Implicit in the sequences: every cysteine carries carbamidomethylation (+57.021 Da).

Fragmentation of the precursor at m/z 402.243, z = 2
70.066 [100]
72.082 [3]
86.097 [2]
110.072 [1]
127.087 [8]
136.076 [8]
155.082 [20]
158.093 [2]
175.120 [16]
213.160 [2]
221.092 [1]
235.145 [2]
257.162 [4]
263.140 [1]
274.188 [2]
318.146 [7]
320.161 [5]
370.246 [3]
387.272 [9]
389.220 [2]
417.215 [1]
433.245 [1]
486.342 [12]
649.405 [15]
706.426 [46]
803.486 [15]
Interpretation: PGYVLVR
P(correct): 0.99
Modified residues: none
Calculated monoisotopic mass: 802.4701 Da
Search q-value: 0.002
Protein: Transcription termination/antitermination protein NusG (nusG, A0ABY3Z3M6)
Location: 169-175
Measured neutral mass: 802.471 Da
Residues whose order the peaks leave open: none
Peak labels: immonium P at 70.066, y6 at 706.426, b2 at 155.082, y1 at 175.120, y5 at 649.405, y4 at 486.342, y3 at 387.272, a2 at 127.087, immonium Y at 136.076, b3 at 318.146, int(GYV) at 320.161, y2-NH3 at 257.162, immonium V at 72.082, y3-NH3 at 370.246, int(VL) at 213.160, y2 at 274.188, immonium L/I at 86.097, y1-NH3 at 158.093, a4 at 389.220, int(YV-CO) at 235.145, int(GYVL) at 433.245, b4 at 417.215, int(YV) at 263.140, int(GY) at 221.092

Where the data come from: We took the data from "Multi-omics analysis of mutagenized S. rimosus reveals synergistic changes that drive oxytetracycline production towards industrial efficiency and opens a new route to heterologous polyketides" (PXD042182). Taxonomy: Streptomyces rimosus subsp. rimosus. Recorded for this sample: material: cells. Peptides were produced with trypsin as the protease. Acquired on Q Exactive HF. Fragment peaks have been charge-reduced to 1+ wherever their charge could be determined.